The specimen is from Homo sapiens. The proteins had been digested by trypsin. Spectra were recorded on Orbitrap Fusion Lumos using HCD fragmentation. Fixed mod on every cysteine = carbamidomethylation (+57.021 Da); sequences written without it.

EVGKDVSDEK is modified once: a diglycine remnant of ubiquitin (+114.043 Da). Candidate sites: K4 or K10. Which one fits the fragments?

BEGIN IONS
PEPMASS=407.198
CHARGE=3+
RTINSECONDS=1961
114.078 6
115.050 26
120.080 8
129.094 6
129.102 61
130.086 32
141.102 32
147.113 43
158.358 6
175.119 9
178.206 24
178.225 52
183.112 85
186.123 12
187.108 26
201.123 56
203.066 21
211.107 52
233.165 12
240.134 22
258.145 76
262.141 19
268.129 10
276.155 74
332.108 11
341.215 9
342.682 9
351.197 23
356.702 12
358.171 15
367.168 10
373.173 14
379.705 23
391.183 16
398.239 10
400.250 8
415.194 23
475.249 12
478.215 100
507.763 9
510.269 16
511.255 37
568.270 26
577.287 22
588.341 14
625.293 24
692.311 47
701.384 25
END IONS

y2 at 276.155, y4 at 478.215 and y6 at 692.311: consistent with K4, not with K10. The modification lies on K4, hence EVGK(+114.04)DVSDEK.

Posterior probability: 99%
Fragment matches: 129.10 -> y1-H2O, 130.09 -> y1-NH3, 147.11 -> y1, 187.11 -> int(VS), 201.12 -> a2, 203.07 -> int(SD), 211.11 -> b2-H2O, 258.15 -> a3, 268.13 -> b3-H2O, 276.16 -> y2, 332.11 -> int(SDE), 358.17 -> int(K(+114.04)D), 373.17 -> y3-H2O, 391.18 -> y3, 415.19 -> int(GK(+114.04)D), 478.22 -> y4, 510.27 -> b4-H2O, 511.26 -> b4-NH3, 577.29 -> y5, 625.29 -> b5-H2O, 692.31 -> y6